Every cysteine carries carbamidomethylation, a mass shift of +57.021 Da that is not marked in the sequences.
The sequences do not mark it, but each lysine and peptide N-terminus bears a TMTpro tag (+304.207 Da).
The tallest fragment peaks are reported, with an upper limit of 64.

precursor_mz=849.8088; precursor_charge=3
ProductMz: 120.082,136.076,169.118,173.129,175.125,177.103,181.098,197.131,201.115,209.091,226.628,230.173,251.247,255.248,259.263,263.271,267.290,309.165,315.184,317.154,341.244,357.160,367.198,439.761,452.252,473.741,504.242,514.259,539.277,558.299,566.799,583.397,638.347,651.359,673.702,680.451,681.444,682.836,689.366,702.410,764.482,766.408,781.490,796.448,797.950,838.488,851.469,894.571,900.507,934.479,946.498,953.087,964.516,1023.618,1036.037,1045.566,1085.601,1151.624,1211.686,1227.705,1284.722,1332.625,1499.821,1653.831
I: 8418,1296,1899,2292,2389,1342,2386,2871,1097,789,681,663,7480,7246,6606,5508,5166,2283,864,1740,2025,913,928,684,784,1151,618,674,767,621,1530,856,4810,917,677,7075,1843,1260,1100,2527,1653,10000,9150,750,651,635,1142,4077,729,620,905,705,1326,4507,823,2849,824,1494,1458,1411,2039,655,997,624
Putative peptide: M(+15.99)SVQPTVSLGGFEITPPVVLR (confidence 0.99)
Formula: C109[13C]7H192N26[15N]2O33S | Precursor error: -2.2 ppm | Matched intensity: 43% | Bonds covered: 12 of 20 | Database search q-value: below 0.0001 | Neutral mass: 2546.405 Da | Order not fixed by the main ion series: P5-T6, V7-L9, G11-F12, P17-R21
Peak identities:
- y5, 583.397
- y6, 680.451
- y7, 781.490
- y8, 894.571
- y9, 1023.618
- y11, 1227.705
- y12, 1284.722
- b1, 452.252
- b2, 539.277
- b3, 638.347
- b4, 766.408
- b6, 964.516
- b13, 1653.831
- b4-CH4SO, 702.410
- b6-CH4SO, 900.507
- b6-H2O, 946.498
- b7-H2O, 1045.566
- imm(F), 120.082

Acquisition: Sample species: Cricetulus griseus. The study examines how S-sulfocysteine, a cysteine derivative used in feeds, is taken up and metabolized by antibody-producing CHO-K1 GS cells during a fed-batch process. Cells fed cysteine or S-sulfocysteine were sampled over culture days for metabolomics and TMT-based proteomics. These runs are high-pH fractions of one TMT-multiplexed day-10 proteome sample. Sample details: run type: fraction series; strain: CHO-K1 GS; material: cells; extract: tryptic peptides, high pH reversed-phase fraction; fraction: fraction 4. Digestion was done with trypsin. Run on timsTOF Pro.